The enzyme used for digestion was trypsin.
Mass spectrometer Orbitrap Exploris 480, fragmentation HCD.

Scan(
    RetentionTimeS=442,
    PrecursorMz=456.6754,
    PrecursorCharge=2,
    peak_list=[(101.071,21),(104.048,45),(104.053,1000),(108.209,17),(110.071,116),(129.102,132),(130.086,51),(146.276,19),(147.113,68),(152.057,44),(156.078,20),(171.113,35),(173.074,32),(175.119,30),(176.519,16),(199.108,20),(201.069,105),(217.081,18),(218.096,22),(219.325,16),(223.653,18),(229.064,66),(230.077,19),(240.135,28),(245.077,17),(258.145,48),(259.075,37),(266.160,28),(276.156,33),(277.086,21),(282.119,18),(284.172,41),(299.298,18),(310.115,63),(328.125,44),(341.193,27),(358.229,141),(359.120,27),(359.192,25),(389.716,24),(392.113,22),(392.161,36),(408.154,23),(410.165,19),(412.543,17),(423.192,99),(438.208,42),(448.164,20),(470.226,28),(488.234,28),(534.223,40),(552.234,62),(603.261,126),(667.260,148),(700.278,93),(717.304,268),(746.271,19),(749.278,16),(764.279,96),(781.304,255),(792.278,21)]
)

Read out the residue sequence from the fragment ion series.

A precursor at m/z 456.6754 with charge 2+ means a neutral mass of 911.336 Da.

y-ion ladder, read starting at the C-terminus, from H2O plus a proton (19.018):
y1 147.113: +128.095 = K
y2 276.156: +129.043 = E
y3 423.192: +147.036 = M(+15.99)
y4 552.234: +129.042 = E
y5 667.260: +115.026 = D
y6 781.304: +114.044 = N
Last y ion to MH+: 131.04 = M

The peptide comes out as MNDEM[+15.9949]EK, calculated mass 911.336 Da.

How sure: very high, 99%
Fragment assignments: {"immonium M": 104.053, "y1-H2O": 129.102, "y1-NH3": 130.086, "y1": 147.113, "DE-CO internal": 217.081, "a2": 218.096, "b2-NH3": 229.064, "ND internal": 230.077, "DE internal": 245.077, "y2-H2O": 258.145, "EM[+15.9949]-H2O internal": 259.075, "y2": 276.156, "EM[+15.9949] internal": 277.086, "NDE internal": 359.120, "y3-CH4SO": 359.192, "DEM[+15.9949] internal": 392.113, "y3": 423.192, "p-NH3²⁺": 448.164, "y4-CH4SO": 488.234, "y4-H2O": 534.223, "y4": 552.234, "y5-CH4SO": 603.261, "y5": 667.260, "y6-CH4SO": 717.304, "y6-NH3": 764.279, "y6": 781.304}